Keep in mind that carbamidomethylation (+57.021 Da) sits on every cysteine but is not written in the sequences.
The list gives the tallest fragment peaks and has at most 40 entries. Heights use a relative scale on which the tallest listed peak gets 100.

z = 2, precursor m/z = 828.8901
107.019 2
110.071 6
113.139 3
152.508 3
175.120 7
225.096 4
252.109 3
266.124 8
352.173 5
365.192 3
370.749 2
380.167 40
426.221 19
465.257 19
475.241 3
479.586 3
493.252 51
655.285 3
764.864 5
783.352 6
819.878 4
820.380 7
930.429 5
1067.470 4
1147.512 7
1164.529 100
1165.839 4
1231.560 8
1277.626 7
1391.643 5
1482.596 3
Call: AGHNIPHFQNDGGHR - secure
Modified residues: none
Molecular formula: C70H101N27O21
Monoisotopic mass: 1655.7665 Da
Peak identities:
107.019 2 n/a
110.071 6 H immonium
113.139 3 n/a
152.508 3 n/a
175.120 7 y1
225.096 4 n/a
252.109 3 internal HN
266.124 8 b3
352.173 5 y3-NH3
365.192 3 internal HNI
370.749 2 n/a
380.167 40 b4
426.221 19 y4
465.257 19 a5
475.241 3 b5-H2O
479.586 3 n/a
493.252 51 b5
655.285 3 y6
764.864 5 y13++
783.352 6 y7
819.878 4 precursor-H2O++
820.380 7 precursor-NH3++
930.429 5 y8
1067.470 4 y9
1147.512 7 y10-NH3
1164.529 100 y10
1165.839 4 n/a
1231.560 8 b11
1277.626 7 y11
1391.643 5 y12
1482.596 3 n/a

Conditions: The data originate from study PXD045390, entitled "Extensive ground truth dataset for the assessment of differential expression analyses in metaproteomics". Enzymatic digestion was performed using trypsin. Acquisition: HCD on Orbitrap Exploris 480.